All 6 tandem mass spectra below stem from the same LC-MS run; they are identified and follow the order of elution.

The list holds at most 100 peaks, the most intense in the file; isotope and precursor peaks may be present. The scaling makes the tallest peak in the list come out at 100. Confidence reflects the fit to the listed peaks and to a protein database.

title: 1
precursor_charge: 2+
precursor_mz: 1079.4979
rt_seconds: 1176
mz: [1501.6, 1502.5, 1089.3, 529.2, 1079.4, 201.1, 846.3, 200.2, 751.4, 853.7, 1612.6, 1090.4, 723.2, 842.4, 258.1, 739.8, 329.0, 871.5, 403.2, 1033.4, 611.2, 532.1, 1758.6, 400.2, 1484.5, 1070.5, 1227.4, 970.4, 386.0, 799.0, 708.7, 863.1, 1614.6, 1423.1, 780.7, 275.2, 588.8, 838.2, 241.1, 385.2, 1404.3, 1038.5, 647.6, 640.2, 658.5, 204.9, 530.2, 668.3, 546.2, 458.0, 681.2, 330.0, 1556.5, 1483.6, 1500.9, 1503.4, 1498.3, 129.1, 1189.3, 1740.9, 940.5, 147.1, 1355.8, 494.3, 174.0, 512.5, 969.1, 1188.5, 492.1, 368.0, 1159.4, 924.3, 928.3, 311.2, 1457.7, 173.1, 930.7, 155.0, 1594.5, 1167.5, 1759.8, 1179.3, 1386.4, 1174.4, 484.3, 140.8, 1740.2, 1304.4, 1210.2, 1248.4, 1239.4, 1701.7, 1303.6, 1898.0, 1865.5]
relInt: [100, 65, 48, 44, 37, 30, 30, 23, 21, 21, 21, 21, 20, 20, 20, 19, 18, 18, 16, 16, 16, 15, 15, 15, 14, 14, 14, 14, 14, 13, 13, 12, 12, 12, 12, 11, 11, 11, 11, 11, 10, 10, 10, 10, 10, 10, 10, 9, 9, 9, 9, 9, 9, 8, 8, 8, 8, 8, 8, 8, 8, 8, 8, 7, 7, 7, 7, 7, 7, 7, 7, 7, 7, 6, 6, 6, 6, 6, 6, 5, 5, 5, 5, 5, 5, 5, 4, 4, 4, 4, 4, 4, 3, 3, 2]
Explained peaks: 147.1 y1 | 275.2 y2 | 403.2 y3 | 532.1 y4 | 846.3 y7 | 1089.3 y10 | 1188.5 y11 | 1303.6 y12 | 1501.6 y14 | 751.4 y14++ | 1758.6 y16 | 201.1 b2 | 400.2 b4 | 529.2 b5 | 970.4 b9 | 129.1 y1-H2O | 258.1 y2-NH3 | 385.2 y3-H2O | 1483.6 y14-H2O | 1612.6 y15-NH3 | 640.2 b6-NH3 | 838.2 b8-NH3 | 173.1 a2 | 1070.5 precursor-H2O++ | 530.2 b5 isotope | 1090.4 y10 isotope | 1502.5 y14 isotope | 1759.8 y16 isotope
Peptide call: TVAQEQPTDVGGEGEQEQQK
Assignment confidence: 98%
Molecular formula: C87H140N26O38

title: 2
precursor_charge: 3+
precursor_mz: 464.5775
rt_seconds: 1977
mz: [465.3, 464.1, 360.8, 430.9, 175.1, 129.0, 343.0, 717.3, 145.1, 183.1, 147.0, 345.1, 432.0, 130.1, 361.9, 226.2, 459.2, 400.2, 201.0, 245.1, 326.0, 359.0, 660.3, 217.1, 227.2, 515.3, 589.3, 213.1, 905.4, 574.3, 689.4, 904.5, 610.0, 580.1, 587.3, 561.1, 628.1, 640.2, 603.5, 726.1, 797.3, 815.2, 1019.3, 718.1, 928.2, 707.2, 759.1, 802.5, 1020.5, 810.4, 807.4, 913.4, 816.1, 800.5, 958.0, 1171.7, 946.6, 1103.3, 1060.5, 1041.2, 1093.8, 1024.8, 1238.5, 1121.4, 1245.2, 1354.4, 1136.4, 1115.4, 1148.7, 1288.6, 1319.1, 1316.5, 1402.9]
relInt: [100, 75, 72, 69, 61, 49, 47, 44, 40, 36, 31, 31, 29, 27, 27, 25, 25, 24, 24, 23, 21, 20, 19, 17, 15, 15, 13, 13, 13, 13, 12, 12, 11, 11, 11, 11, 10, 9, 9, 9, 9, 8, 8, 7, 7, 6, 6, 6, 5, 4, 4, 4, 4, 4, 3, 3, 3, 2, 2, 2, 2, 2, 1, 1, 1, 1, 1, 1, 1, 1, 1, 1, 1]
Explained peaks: 147.0 y1 | 589.3 y5 | 660.3 y6 | 807.4 y7 | 904.5 y8 | 1019.3 y9 | 1148.7 y10 | 430.9 y12+++ | 459.2 b9++ | 129.0 y1-H2O | 145.1 a2 | 345.1 y3-NH3 or a4 | 1020.5 y9 isotope
Peptide call: TAAEDPFANLSKK
Assignment confidence: 99%
Molecular formula: C61H98N16O21

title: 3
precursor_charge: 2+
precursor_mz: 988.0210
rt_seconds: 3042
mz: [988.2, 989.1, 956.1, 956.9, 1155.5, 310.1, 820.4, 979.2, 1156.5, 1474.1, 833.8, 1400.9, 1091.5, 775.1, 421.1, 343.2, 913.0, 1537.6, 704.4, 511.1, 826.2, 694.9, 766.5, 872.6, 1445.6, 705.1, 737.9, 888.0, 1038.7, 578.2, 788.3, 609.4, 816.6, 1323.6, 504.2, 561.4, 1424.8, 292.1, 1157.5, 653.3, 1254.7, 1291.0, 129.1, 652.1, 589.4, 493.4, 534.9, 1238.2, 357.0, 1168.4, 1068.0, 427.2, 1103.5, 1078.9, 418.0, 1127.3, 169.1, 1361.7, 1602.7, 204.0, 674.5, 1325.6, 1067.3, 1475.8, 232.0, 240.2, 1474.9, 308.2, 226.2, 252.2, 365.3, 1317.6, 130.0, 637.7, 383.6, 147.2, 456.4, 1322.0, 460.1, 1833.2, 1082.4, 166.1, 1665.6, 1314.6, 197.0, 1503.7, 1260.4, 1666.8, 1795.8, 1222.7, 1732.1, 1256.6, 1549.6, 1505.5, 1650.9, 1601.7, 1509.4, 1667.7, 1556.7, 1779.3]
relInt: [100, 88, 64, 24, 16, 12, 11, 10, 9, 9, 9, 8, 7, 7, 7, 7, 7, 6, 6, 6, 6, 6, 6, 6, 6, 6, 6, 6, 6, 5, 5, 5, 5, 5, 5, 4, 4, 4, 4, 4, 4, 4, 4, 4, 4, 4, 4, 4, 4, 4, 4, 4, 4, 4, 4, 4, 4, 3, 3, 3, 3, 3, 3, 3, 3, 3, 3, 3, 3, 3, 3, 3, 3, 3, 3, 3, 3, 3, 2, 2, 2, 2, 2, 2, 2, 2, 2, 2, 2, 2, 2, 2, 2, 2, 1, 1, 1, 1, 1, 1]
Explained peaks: 147.2 y1 | 310.1 y2 | 652.1 y5 | 820.4 y7 | 775.1 y13++ | 427.2 b4 | 766.5 b7 | 1155.5 b10 | 578.2 b10++ | 1323.6 b12 | 1424.8 b13 | 1537.6 b14 | 1665.6 b15 | 129.1 y1-H2O | 292.1 y2-H2O | 421.1 y3-NH3 | 872.6 y15-H2O++ | 197.0 b2-NH3 | 609.4 a6 | 979.2 precursor-H2O++ | 1156.5 b10 isotope | 1666.8 b15 isotope
Peptide call: VNGRPLEM[Oxidation]IEPATLQYK
Assignment confidence: 99%
Molecular formula: C87H143N23O27S

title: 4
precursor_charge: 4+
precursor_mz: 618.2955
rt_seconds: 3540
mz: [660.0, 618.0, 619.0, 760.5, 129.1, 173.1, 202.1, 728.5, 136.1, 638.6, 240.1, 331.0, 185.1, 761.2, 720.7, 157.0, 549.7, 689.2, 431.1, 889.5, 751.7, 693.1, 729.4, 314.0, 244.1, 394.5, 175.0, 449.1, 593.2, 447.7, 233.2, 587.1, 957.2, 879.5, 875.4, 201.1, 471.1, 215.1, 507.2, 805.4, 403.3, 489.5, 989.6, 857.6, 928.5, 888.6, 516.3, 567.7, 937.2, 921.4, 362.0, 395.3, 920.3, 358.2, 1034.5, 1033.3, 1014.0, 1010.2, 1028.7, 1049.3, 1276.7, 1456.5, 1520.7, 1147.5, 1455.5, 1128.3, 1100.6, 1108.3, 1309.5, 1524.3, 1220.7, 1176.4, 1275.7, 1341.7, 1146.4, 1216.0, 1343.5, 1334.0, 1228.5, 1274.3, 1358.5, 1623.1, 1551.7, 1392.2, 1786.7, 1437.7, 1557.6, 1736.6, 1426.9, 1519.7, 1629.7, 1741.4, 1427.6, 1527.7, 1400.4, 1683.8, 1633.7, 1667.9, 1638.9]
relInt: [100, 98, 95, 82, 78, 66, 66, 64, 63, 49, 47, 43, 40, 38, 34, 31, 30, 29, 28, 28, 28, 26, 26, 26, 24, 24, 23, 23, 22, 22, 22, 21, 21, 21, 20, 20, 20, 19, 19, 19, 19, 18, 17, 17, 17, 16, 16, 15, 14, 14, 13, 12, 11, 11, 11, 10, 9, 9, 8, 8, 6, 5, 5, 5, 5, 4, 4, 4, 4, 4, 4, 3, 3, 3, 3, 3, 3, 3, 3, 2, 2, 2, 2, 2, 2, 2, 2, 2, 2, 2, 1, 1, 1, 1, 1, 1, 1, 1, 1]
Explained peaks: 175.0 y1 | 805.4 y6 | 403.3 y6++ | 920.3 y7 | 1033.3 y8 | 1146.4 y9 | 1275.7 y10 | 638.6 y10++ | 1519.7 y12 | 760.5 y12++ | 593.2 y14+++ | 660.0 y16+++ | 202.1 b2 | 331.0 b3 | 1437.7 b12 | 157.0 y1-H2O | 185.1 b2-NH3 | 314.0 b3-NH3 | 1010.2 b17-H2O++ | 888.6 b15-H2O++ or y14++ | 136.1 imm(Y)
Peptide call: SNEYSIEKPM[Oxidation]EILDQDKQMR
Assignment confidence: 99%
Molecular formula: C103H168N28O38S2

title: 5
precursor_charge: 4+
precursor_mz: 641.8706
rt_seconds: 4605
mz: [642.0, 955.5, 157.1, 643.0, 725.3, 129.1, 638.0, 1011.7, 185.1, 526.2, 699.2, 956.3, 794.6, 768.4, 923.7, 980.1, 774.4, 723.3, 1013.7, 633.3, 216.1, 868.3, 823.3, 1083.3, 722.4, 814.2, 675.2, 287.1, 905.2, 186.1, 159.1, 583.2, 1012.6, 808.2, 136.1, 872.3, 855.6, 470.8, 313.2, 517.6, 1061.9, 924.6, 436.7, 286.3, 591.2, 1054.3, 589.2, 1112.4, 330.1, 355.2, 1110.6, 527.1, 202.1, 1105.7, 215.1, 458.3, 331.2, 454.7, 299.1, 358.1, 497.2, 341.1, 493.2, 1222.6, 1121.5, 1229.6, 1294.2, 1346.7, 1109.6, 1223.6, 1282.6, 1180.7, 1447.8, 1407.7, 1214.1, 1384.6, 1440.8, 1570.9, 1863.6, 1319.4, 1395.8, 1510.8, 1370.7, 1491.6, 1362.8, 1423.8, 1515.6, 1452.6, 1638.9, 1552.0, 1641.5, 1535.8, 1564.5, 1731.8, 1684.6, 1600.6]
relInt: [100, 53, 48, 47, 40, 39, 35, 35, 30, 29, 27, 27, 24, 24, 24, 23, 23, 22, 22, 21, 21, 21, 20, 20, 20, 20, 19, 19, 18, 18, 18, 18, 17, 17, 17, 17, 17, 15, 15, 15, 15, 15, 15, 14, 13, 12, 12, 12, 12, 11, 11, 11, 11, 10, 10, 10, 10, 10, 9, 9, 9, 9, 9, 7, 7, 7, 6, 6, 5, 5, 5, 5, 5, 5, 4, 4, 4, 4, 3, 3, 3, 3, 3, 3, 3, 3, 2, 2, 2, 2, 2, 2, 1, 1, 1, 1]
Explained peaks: 358.1 y4 | 215.1 y5++ | 526.2 y6 | 725.3 y8 | 872.3 y9 | 436.7 y9++ | 493.2 y10++ | 1440.8 y14 | 855.6 y16++ | 905.2 y17++ | 955.5 y18++ | 675.2 y19+++ | 1083.3 y21++ | 722.4 y21+++ | 185.1 b2 | 286.3 b3 | 129.1 y1-H2O | 341.1 y4-NH3 | 1423.8 y14-NH3 | 157.1 a2 | 1011.7 y19++ or b19-NH3++ | 527.1 y6 isotope
Peptide call: LATNAAITVLRVDQIIM[Oxidation]AKPAGGPK
Assignment confidence: 99%
Molecular formula: C113H198N32O33S

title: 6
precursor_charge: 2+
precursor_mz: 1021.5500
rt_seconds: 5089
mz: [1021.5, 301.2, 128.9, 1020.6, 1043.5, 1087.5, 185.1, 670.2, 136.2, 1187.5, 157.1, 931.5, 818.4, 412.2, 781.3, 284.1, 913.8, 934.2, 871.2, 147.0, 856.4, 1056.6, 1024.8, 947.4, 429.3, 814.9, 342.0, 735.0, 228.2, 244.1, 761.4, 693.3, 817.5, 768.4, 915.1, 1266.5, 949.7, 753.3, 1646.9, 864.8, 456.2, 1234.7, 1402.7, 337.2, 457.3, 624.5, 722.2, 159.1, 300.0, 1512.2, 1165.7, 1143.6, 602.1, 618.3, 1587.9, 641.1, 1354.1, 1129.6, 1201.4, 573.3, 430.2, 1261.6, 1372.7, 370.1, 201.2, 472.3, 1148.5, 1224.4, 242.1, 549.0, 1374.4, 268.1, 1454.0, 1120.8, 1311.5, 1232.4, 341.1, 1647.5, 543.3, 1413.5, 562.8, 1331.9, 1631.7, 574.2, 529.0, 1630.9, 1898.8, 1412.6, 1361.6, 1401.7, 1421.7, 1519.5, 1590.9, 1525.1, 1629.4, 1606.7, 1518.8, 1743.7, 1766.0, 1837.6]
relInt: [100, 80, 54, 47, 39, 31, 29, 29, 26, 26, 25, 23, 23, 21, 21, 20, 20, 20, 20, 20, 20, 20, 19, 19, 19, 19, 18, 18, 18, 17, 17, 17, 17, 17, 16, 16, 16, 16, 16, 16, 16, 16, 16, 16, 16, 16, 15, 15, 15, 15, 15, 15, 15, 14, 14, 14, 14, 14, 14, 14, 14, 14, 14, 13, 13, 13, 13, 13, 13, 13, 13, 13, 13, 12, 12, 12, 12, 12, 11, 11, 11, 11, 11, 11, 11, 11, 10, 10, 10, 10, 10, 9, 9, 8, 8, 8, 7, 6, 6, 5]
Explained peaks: 147.0 y1 | 301.2 y3 | 429.3 y4 | 670.2 y6 | 817.5 y7 | 1043.5 y9 | 1630.9 y14 | 185.1 b2 | 284.1 b3 | 412.2 b4 | 1372.7 b12 | 128.9 y1-H2O | 157.1 a2 | 1631.7 y14 isotope
Peptide call: ALVQTEDNQLLFLQQPGK
Assignment confidence: 99%
Molecular formula: C91H148N24O29

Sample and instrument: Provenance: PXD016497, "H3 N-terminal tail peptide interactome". Source species: Xenopus laevis. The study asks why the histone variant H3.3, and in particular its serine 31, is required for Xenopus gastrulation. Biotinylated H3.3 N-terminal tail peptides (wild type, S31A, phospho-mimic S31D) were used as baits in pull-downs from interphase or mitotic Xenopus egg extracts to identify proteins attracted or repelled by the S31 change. Experimental condition: material: egg extract; extract: biotinylated H3.3 N-terminal tail peptide pull-down, streptavidin beads. The protease here was trypsin. Run on Orbitrap Fusion, fragmented with HCD. Fragment masses are of low resolution, good to about 0.5 m/z.